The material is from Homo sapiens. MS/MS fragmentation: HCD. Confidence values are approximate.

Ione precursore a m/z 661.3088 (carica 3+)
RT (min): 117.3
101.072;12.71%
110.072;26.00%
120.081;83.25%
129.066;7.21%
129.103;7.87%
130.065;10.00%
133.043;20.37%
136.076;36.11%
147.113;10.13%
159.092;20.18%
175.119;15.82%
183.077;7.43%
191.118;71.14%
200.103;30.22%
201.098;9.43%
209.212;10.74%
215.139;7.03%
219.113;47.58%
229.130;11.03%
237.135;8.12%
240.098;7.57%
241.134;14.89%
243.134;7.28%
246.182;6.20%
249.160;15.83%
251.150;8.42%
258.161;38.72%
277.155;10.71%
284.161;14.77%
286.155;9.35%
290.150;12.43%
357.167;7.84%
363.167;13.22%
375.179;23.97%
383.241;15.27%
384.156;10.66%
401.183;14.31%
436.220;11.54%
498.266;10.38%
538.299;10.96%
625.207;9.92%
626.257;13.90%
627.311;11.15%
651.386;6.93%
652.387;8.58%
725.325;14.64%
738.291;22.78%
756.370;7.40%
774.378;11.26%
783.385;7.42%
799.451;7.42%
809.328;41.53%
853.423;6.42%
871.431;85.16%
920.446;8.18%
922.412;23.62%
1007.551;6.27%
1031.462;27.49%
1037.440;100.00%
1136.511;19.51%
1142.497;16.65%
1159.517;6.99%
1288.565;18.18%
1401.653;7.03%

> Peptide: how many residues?
16 residues long.

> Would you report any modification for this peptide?
Affirmative: deamidation on Q7 and carbamidomethylation on C9.

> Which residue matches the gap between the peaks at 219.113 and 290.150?
The spacing of 71.037 matches alanine (A), whose residue mass is 71.037.

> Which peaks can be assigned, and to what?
{"y1 +K": 147.113, "y2 +V": 246.182, "y3 +H": 383.241, "y4 +D": 498.266, "y5 +E": 627.311, "y6 +F": 774.378, "y7 +P": 871.431, "y7²⁺": 436.220, "y8 +C[Carbamidomethyl]": 1031.462, "y9 +Q": 1159.517, "y10 +Q[Deamidated]": 1288.565, "y11 +L": 1401.653, "b2 +AF": 219.113, "b3 +A": 290.150, "y1-H2O": 129.103, "y6-H2O": 756.370, "y7-H2O": 853.423, "y9-NH3": 1142.497, "b4-NH3": 401.183, "a2": 191.118, "int. AQ": 200.103, "int. LQ[Deamidated]-CO": 215.139, "int. HV": 237.135, "int. LQ[Deamidated]": 243.134, "int. YL-CO": 249.160, "int. YL": 277.155, "int. AQY": 363.167, "int. PFEDH": 626.257, "int. PFEDHV": 725.325, "imm. Q": 101.072, "imm. H": 110.072, "imm. F": 120.081, "imm. C(cam)": 133.043, "imm. Y": 136.076}

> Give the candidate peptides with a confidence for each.
AFAQYLQ[Deamidated]QC[Carbamidomethyl]PFEDHVK
Conf.: high

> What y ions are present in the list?
y1, y2, y3, y4, y5, y6, y7, y8, y9, y10 and y11.